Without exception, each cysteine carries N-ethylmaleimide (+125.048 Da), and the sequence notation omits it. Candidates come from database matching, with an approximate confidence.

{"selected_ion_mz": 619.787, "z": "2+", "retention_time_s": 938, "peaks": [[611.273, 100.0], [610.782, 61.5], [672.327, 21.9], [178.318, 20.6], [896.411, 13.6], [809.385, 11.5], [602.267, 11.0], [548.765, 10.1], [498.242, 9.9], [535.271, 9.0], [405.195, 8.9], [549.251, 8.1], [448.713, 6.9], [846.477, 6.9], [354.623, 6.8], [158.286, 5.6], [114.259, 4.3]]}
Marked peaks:
- 405.195: y6^2+
- 448.713: y7^2+
- 498.242: y8^2+
- 535.271: y4
- 549.251: b5-H2O
- 610.782: precursor-H2O^2+
- 611.273: precursor-NH3^2+
- 672.327: y5
- 809.385: y6
- 896.411: y7
Proposed sequence: QDVSHHQTMR
Estimated confidence: very high, 99%
Other possibilities: none
PTMs: none
Calculated monoisotopic mass: 1237.5622 Da
Intensity explained: 79%
Bond coverage: 5 of 9
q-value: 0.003

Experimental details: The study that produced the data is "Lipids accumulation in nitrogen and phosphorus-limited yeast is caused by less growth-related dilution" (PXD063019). The study's record names Yarrowia lipolytica and Rhodotorula toruloides. Sample conditions: strain: IFO0880; material: cells; method: label-free data-dependent acquisition, Orbitrap Fusion Lumos. Digestion: trypsin. The technique used to fragment the peptides was HCD.